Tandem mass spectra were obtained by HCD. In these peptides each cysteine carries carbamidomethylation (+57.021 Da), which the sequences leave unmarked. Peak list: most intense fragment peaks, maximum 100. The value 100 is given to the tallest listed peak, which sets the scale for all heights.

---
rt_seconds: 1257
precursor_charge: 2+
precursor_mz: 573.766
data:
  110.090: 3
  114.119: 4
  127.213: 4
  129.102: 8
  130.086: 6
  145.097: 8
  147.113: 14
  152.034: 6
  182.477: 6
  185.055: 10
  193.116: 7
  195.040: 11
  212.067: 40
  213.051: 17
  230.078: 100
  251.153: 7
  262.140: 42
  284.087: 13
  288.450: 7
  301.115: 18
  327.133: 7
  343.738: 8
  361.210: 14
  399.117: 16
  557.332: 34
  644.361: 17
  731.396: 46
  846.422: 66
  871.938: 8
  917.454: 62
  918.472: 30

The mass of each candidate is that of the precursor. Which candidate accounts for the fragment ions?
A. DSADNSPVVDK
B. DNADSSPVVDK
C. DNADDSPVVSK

The answer is B, DNADSSPVVDK. Looking at matched b and y ions, we get 5 for A, 10 for B and 6 for C.

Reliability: 99%
Peak annotations:
129.102	y1-H2O
130.086	y1-NH3
147.113	y1
212.067	b2-H2O
213.051	b2-NH3
230.078	b2
262.140	y2
284.087	b3-NH3
301.115	b3
361.210	y3
399.117	b4-NH3
557.332	y5
644.361	y6
731.396	y7
846.422	y8
917.454	y9